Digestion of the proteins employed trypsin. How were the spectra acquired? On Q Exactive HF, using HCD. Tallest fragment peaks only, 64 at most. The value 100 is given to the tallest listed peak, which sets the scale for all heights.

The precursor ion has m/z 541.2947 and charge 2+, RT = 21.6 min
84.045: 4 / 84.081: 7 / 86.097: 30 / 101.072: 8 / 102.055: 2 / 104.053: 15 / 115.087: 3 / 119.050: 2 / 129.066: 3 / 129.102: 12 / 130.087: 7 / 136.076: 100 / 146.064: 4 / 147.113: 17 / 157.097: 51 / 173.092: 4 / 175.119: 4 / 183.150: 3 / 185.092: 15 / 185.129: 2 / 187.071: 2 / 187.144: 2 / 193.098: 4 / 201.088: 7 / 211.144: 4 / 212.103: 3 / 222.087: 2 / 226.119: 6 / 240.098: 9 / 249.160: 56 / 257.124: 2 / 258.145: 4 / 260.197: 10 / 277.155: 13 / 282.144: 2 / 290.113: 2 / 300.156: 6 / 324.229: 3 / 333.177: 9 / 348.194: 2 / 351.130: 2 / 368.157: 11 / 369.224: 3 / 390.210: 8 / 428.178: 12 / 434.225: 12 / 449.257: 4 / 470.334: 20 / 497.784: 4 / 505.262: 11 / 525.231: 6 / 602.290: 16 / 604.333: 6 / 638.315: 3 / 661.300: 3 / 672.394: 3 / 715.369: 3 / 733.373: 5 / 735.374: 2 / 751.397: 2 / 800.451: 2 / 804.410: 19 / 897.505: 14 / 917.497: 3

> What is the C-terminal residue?
K, that is, lysine.

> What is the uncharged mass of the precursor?
A neutral mass of 1080.575 Da follows from (m/z − 1.00728) × 2.

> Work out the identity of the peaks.
84.045: Imm-Q-NH3, 84.081: Imm-K-NH3, 86.097: Imm-L/I, 101.072: Imm-Q, 129.102: y1-H2O, 130.087: y1-NH3, 147.113: y1, 157.097: a2, 185.092: b2, 260.197: y2, 282.144: b3, 324.229: int(PIL), 428.178: int(PQSD), 449.257: y8++, 470.334: y4, 497.784: y9++, 525.231: int(PPQSD), 638.315: int(PQSDPI), 672.394: y6, 800.451: y7, 897.505: y8

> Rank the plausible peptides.
SPPQSDPILK
Match probability: 99%

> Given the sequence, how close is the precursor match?
Error in ppm: -6.2 (calculated m/z 541.2980).

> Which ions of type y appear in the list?
y1, y2, y4, y6, y7, y8 and y9.